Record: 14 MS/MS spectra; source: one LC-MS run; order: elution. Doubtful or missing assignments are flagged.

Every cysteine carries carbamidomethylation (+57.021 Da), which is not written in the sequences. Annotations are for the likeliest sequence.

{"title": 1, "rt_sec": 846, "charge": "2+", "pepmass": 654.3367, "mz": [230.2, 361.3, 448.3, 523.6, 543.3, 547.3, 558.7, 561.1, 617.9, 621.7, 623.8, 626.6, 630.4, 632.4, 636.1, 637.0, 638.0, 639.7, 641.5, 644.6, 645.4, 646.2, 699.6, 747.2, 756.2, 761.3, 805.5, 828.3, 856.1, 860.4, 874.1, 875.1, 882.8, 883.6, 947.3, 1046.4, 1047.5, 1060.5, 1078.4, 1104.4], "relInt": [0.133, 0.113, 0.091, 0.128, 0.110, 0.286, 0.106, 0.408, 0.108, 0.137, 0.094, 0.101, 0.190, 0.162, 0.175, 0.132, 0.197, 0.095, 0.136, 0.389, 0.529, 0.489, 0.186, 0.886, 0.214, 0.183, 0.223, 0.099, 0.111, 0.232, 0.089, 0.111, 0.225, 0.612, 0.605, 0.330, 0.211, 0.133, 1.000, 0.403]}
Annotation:
646.2 y6
747.2 y7 +T
860.4 y8 +I
947.3 y9 +S
1078.4 y10 +M
561.1 b5
761.3 b7 +TV
1104.4 b10 +NNN[Deamidated]
1060.5 y10-H2O
543.3 b5-H2O
645.4 parent-H2O²⁺
Rank 1: TKMSITVNNN[Deamidated]GK (confidence 0.95)
Theoretical neutral mass: 1306.6551 Da
Bonds covered: 7 of 11

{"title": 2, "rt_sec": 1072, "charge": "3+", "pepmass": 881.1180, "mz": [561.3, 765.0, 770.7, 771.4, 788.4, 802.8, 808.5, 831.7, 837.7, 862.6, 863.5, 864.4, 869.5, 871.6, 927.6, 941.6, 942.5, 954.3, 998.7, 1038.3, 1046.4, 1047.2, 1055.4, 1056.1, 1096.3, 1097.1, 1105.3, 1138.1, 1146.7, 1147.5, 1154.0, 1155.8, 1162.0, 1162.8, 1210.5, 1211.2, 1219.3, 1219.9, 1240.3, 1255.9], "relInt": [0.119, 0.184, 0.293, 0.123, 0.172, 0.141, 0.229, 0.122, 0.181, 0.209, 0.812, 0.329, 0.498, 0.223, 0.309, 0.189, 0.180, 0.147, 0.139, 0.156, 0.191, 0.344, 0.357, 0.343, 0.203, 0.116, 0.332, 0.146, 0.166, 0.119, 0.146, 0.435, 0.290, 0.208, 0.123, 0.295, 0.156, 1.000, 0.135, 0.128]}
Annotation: none made
Rank 1: no reliable match

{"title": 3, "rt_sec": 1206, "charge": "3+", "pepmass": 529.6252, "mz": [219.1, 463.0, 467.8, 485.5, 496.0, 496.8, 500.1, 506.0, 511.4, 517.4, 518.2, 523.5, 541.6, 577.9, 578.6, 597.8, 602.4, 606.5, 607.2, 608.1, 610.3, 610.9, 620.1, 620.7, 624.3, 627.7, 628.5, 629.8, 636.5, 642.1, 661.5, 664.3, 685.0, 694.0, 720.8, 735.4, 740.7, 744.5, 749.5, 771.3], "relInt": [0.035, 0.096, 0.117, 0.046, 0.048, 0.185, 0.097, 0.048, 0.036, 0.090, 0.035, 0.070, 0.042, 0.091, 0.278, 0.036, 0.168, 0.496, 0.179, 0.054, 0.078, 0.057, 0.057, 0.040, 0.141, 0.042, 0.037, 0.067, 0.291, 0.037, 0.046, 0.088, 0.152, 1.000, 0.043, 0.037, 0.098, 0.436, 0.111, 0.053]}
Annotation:
517.4 y4
664.3 y5 +F
636.5 y11²⁺
694.0 y12²⁺ +N[Deamidated]
744.5 y13²⁺ +T
496.8 y13³⁺
720.8 b13²⁺
685.0 y12-H2O²⁺
Rank 1: VTN[Deamidated]GGKTYTFTLRK (confidence 0.95)
Theoretical neutral mass: 1585.8464 Da
Bonds covered: 6 of 13

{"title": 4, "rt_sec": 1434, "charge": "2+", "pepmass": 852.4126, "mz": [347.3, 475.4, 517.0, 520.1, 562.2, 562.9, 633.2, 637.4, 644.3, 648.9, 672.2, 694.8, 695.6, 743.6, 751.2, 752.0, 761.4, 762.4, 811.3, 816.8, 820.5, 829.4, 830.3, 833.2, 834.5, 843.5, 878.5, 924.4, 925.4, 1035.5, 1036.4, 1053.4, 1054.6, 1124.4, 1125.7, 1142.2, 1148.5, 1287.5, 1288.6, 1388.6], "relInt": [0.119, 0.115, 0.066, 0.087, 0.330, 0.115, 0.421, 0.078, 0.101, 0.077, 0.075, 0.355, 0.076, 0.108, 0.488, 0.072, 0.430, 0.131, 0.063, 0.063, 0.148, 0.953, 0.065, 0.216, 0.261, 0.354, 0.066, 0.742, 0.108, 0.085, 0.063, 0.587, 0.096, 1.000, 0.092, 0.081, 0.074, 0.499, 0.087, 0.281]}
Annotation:
347.3 y3 +GS[Formyl]R
633.2 y6 +ASK
761.4 y7 +Q
924.4 y8 +Y
1053.4 y9 +E
1124.4 y10 +A
562.9 y10²⁺
1287.5 y11 +Y
644.3 y11²⁺
1388.6 y12 +T
694.8 y12²⁺
751.2 y13²⁺ +L
816.8 y14²⁺ +M
1035.5 y9-H2O
562.2 y5 or b5-H2O
843.5 parent-H2O²⁺
762.4 y7+i
925.4 y8+i
1054.6 y9+i
1288.6 y11+i
Rank 1: AMLTYAEYQASKGS[Formyl]R (confidence 0.70); else AMLTYAEYQAS[Formyl]KGSR (confidence 0.15)
Localization is not certain.

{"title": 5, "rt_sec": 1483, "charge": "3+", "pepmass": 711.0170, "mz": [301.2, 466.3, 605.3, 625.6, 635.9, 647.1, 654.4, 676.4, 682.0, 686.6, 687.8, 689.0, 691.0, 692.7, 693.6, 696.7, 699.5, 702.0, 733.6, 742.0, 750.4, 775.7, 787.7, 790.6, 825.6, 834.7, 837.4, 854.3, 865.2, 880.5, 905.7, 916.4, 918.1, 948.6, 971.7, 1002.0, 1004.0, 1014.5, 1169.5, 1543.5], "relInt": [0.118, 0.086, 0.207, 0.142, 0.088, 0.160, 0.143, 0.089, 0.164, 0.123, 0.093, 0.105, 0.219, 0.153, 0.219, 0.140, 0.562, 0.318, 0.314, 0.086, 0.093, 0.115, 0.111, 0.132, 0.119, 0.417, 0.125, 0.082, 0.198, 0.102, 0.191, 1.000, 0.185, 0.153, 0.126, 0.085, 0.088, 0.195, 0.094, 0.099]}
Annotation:
693.6 y5
750.4 y6 +G
654.4 y11²⁺
733.6 y13²⁺ +SA
834.7 y15²⁺ +TT
916.4 y16²⁺ +Y
301.2 b3 +NGE
676.4 y5-NH3
825.6 y15-H2O²⁺
971.7 y17-H2O²⁺
605.3 y10²⁺ or y16-H2O³⁺
Rank 1: NGEYTTSAVKTS[Formyl]NGYEIIR (confidence 0.30); else NGEYTTSAVKT[Formyl]SNGYEIIR (confidence 0.05)
Localization is not certain.

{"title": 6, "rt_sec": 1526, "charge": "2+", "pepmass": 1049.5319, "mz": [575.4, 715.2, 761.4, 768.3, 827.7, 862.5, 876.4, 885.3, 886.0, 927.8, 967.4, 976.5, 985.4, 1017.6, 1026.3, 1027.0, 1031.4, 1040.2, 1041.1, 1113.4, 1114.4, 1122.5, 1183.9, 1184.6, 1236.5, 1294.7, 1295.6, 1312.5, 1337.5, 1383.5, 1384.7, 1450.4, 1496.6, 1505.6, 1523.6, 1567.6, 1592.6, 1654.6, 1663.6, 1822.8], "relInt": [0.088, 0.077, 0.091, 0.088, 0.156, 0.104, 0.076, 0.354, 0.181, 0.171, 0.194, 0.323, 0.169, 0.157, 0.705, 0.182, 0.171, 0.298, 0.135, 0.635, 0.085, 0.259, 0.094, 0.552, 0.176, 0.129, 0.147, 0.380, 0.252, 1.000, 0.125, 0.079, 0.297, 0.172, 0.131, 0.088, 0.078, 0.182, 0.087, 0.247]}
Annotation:
761.4 y7
976.5 y9 +NT
1113.4 y10 +H
1184.6 y11 +A
1312.5 y12 +Q
1383.5 y13 +A
1496.6 y14 +I
1567.6 y15 +A
1654.6 y16 +S
827.7 y16²⁺
927.8 y18²⁺ +TV
715.2 b8
985.4 b11 +AQA
1122.5 b12 +H
1236.5 b13 +N
1337.5 b14 +T
1523.6 b16 +SV
1822.8 b19 +S[Formyl]AI
768.3 b9-H2O
967.4 b11-H2O
1505.6 b16-H2O
1040.2 parent-H2O²⁺
1114.4 y10+i
1384.7 y13+i
Rank 1: AGDTVSAIAQAHNTSVS[Formyl]AIEK (confidence 0.80)

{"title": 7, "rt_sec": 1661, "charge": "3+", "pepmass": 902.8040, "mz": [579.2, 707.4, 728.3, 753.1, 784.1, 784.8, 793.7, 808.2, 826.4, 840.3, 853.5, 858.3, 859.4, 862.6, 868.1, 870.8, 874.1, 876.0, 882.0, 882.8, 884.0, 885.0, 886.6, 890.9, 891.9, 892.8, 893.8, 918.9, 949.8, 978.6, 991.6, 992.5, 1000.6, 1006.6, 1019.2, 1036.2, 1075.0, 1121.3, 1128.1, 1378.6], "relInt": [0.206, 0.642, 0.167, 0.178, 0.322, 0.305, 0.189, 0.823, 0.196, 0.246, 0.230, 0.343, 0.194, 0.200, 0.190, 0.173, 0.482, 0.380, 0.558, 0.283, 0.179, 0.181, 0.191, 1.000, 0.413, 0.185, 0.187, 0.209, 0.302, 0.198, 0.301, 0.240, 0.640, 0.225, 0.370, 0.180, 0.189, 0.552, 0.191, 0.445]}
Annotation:
579.2 y5
707.4 y7 +GA
808.2 y8 +T
1006.6 y10 +VV
1121.3 y11 +D
1378.6 y14 +GSI
728.3 b7
886.6 b9 +SA
793.7 b17²⁺
949.8 b20²⁺ +DVV
1000.6 b21²⁺ +T
991.6 b21-H2O²⁺
Rank 1: LNKTLTGSAATGNVGSIDVVTGATESS[Formyl]K (confidence 0.15); else LNKTLTGSAATGNVGSIDVVTGATES[Formyl]SK (confidence 0.15)
Localization is not certain.

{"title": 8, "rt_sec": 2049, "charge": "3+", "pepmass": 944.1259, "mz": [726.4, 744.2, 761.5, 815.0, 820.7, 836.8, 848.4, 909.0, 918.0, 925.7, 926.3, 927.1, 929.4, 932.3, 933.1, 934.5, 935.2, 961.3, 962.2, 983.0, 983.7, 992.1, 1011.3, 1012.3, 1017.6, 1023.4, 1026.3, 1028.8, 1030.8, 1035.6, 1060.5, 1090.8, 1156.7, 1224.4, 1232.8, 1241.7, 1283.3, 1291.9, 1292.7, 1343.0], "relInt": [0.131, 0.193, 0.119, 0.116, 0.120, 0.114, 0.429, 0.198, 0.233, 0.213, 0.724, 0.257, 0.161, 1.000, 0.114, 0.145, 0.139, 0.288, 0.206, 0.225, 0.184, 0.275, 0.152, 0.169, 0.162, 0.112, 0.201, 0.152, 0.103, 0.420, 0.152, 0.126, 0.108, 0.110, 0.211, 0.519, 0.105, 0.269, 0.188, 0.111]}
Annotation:
761.5 y7
848.4 y8 +S
961.3 y9 +L
1060.5 y10 +V
935.2 b16²⁺
992.1 b17²⁺ +L
1035.6 b18²⁺ +S
1156.7 b20²⁺ +QN
1241.7 b22²⁺ +GL
1291.9 b23²⁺ +T
1023.4 b8-H2O
926.3 b16-H2O²⁺
983.0 b17-H2O²⁺
962.2 y9+i
Rank 1: QYNTYKS[Formyl]QYGSSFSTVLSQNGLTTK (confidence 0.15); else QYNTYKSQYGSS[Formyl]FSTVLSQNGLTTK (confidence 0.05); else QYNTYKSQYGS[Formyl]SFSTVLSQNGLTTK (confidence 0.05); else QYNTYKSQYGSSFS[Formyl]TVLSQNGLTTK (confidence 0.05)
Localization is not certain.

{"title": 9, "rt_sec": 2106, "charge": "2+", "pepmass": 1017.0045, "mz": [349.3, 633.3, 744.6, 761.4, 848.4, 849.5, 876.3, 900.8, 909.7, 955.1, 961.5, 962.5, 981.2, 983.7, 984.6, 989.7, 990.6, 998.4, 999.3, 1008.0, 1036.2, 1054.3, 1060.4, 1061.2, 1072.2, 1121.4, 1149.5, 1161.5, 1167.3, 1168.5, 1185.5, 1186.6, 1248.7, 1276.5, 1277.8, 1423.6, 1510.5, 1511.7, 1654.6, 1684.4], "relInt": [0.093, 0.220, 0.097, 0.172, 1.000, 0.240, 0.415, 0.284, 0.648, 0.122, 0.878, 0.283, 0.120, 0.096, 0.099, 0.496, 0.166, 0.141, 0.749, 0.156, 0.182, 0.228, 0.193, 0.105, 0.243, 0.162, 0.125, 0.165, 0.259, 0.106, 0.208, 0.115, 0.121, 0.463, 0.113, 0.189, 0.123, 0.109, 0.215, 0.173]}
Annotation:
349.3 y3 +TTK
633.3 y6 +NGL
761.4 y7 +Q
848.4 y8 +S
961.5 y9 +L
1060.4 y10 +V
1161.5 y11 +T
1276.5 y12 +S[Formyl]
1423.6 y13 +F
1510.5 y14 +S
1654.6 y16 +GS
909.7 y17²⁺ +Y
1072.2 b10
1185.5 b11 +L
1684.4 b16
955.1 b9-H2O
1054.3 b10-H2O
1167.3 b11-H2O
1008.0 parent-H2O²⁺
849.5 y8+i
962.5 y9+i
1186.6 b11+i
Rank 1: SQYGSSFS[Formyl]TVLSQNGLTTK (confidence 0.80); else SQYGSS[Formyl]FSTVLSQNGLTTK (confidence 0.05)
Localization is not certain.

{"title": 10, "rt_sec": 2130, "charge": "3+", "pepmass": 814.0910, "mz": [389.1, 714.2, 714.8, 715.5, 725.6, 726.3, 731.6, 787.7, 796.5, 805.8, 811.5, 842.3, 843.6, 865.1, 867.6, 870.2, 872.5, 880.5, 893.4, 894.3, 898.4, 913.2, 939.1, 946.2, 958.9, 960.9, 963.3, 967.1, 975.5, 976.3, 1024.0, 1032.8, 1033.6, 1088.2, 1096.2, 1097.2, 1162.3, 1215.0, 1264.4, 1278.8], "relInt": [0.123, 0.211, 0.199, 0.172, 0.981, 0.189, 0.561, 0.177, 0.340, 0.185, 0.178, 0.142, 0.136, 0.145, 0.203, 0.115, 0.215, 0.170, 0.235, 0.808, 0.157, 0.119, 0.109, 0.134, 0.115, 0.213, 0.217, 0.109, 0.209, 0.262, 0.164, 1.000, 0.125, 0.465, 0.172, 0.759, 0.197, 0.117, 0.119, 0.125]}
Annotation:
714.8 y14²⁺
843.6 y16²⁺ +QQ[Deamidated]
894.3 y17²⁺ +T
975.5 y18²⁺ +Y
1032.8 y19²⁺ +N
731.6 y20³⁺ +Q
Rank 1: TFQNYTQQ[Deamidated]LVQAAQAGNKSTIK (confidence 0.20); else TFQNYTQQLVQAAQAGN[Deamidated]KSTIK (confidence 0.20); else TFQNYTQ[Deamidated]QLVQAAQAGNKSTIK (confidence 0.15); else TFQNYTQQLVQ[Deamidated]AAQAGNKSTIK (confidence 0.15)
Localization is not certain.

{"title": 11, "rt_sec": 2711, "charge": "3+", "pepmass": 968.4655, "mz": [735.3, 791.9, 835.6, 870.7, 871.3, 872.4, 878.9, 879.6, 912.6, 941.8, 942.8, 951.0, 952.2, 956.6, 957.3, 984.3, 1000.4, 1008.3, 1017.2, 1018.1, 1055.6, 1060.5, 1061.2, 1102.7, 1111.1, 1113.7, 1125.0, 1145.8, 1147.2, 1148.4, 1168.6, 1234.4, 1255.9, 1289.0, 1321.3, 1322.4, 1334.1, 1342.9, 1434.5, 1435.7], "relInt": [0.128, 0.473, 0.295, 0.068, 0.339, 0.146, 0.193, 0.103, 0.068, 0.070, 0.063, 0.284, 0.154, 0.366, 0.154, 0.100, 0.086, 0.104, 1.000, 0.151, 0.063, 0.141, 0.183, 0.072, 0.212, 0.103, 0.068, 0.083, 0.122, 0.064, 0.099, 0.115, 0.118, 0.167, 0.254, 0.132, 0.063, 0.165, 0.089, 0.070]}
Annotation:
871.3 y9
984.3 y10 +L
1147.2 y11 +Y
1234.4 y12 +S
1321.3 y13 +S
1434.5 y14 +L
1289.0 y24²⁺
1000.4 b10
735.3 b14²⁺
791.9 b15²⁺ +L
835.6 b16²⁺ +S
878.9 b17²⁺ +S
1017.2 b19²⁺ +YL
1060.5 b20²⁺ +S
1111.1 b21²⁺ +T
1168.6 b22²⁺ +S[Formyl]
1255.9 b24²⁺ +SS
1342.9 b26²⁺ +SS
872.4 y9+i
1148.4 y11+i
1322.4 y13+i
Rank 1: GGNVSIKDNDLKDILSSYLSTS[Formyl]SSSSSN (confidence 0.40); else GGNVSIKDNDLKDILSSYLSTSS[Formyl]SSSSN (confidence 0.10); else GGNVSIKDNDLKDILSSYLSTSSS[Formyl]SSSN (confidence 0.10); else GGNVSIKDNDLKDILSSYLSTSSSSS[Formyl]SN (confidence 0.05)
Localization is not certain.

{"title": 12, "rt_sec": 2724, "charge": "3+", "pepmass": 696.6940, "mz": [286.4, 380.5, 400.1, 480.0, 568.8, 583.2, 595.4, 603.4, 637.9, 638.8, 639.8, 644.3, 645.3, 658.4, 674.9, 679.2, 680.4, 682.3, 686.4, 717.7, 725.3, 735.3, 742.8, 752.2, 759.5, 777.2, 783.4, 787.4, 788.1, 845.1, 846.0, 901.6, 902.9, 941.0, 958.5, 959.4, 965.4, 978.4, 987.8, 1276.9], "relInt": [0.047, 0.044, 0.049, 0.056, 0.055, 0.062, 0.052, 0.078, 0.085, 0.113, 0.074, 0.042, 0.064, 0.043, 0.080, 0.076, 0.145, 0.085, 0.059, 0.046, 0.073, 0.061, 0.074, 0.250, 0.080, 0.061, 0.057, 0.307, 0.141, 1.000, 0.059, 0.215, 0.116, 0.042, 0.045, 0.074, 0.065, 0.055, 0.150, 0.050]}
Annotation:
658.4 y5
759.5 y6 +T
603.4 y10²⁺
638.8 y11²⁺ +A
752.2 y13²⁺ +IL
787.4 y14²⁺ +A
845.1 y15²⁺ +D
901.6 y16²⁺ +I
958.5 y17²⁺ +N
400.1 b4
686.4 y12-H2O²⁺
682.3 b7-NH3
Rank 1: N[Deamidated]GNIDAILATMTITPEREK (confidence 0.40); else NGN[Deamidated]IDAILATMTITPEREK (confidence 0.25); else NGN[Deamidated]IDAIIATMTITPEREK (confidence 0.25)

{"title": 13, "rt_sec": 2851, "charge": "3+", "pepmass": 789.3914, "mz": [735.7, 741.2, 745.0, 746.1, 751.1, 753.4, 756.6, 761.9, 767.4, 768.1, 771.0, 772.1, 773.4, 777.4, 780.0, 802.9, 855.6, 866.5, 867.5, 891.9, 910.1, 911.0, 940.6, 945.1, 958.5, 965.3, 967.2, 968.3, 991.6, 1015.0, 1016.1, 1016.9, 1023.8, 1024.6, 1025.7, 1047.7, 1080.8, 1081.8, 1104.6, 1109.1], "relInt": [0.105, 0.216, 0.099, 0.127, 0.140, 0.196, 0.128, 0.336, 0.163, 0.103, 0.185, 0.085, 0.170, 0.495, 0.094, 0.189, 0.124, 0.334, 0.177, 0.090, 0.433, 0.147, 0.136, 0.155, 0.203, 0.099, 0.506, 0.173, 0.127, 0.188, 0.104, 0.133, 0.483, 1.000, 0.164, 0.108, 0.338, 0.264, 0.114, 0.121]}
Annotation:
1104.6 y8
866.5 y15²⁺
910.1 y16²⁺ +S
967.2 y17²⁺ +N
1023.8 y18²⁺ +N
1080.8 y19²⁺ +L
1109.1 y20²⁺ +G
Rank 1: M[Oxidation]GLNNSGAVEGLTYMTKWFTK at M+2 (confidence 0.80)

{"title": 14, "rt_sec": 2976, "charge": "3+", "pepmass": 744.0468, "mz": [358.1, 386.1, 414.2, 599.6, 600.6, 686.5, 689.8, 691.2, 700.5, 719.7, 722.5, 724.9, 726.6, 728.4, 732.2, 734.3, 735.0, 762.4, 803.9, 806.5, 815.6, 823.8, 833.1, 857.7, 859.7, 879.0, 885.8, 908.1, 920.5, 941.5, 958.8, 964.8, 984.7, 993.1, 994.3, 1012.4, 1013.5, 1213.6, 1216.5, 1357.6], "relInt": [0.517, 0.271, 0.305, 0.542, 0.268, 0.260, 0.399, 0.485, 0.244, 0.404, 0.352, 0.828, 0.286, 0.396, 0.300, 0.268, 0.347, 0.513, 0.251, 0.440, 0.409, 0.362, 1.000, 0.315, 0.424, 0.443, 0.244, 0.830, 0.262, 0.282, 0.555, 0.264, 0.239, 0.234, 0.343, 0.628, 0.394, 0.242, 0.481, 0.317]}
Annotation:
358.1 y3 +NPK
762.4 y6 +YLQ
1012.4 y8 +YS
857.7 y14²⁺
908.1 y15²⁺ +T
964.8 y16²⁺ +I
414.2 b4
1216.5 b11
734.3 b13²⁺ +YS
815.6 b14²⁺ +Y
724.9 b13-H2O²⁺
806.5 b14-H2O²⁺
386.1 a4
599.6 y5 or b11-H2O²⁺
993.1 y17²⁺ or b17²⁺
1013.5 y8+i
Rank 1: DQGITPLYQTVYSYLQNPK at M+2 (confidence 0.60); else DQGITPLYQ[Deamidated]TVYSYLQNPK at M+1 (confidence 0.20); else DQ[Deamidated]GITPLYQTVYSYLQNPK at M+1 (confidence 0.15)
The 1 Da shift has two readings: isotope or deamidation.

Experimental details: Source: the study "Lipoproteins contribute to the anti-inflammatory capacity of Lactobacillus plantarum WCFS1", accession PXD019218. The material is from Lactiplantibacillus plantarum WCFS1. Experimental condition: strain: WCFS1; material: culture supernatant proteins; medium: chemically defined medium; extract: TCA precipitation, SDS-PAGE gel slices; genotype: lgt deletion mutant; fraction: gel slice 5. The proteins were cleaved with trypsin. How were the spectra acquired? On LTQ Orbitrap, using CID. Fragment tolerance: 0.5 m/z.